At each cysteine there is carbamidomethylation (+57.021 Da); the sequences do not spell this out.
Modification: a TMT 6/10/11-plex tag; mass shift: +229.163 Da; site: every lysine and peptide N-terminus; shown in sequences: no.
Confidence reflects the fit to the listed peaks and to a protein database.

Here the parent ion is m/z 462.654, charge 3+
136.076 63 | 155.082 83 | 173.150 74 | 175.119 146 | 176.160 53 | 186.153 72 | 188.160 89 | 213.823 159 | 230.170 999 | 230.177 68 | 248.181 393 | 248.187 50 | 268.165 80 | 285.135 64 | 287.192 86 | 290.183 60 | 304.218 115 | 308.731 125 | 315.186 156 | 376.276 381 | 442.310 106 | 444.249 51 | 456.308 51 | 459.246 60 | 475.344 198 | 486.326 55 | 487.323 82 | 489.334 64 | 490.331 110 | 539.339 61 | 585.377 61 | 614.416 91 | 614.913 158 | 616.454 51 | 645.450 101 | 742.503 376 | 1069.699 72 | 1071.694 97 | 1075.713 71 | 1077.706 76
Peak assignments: 376.276 y1, 475.344 y2, 645.450 y4, 742.503 y5, 287.192 b1, 456.308 b5^2, 616.454 a2, 268.165 int(PGL), 230.170 intact tag
Putative peptide: GKPGLVK (prob. 85%); or GKPVAVK (prob. 15%)
The fragments do not clearly separate these candidates.
Chemical formula: C56[13C]12H119N12[15N]3O14
Cleavages seen: 5 of 6
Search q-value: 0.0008
Protein match: Protein phosphatase Slingshot homolog 1 (Ssh1, Q76I79)
Organism: Mus musculus
Stretches of unproven order: G4-L5

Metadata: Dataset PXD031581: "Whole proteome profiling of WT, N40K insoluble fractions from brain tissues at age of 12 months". Organism of origin: Mus musculus. Conditions of this sample: run type: fraction series; material: hippocampus; time: 12 months of age; extract: RIPA-insoluble fraction (8 M urea, 2% SDS); tmt mix: wild type and N40K transgenic; fraction: 32. Enzymatic digestion was performed using trypsin. Instrument = Q Exactive HF; fragmentation = HCD.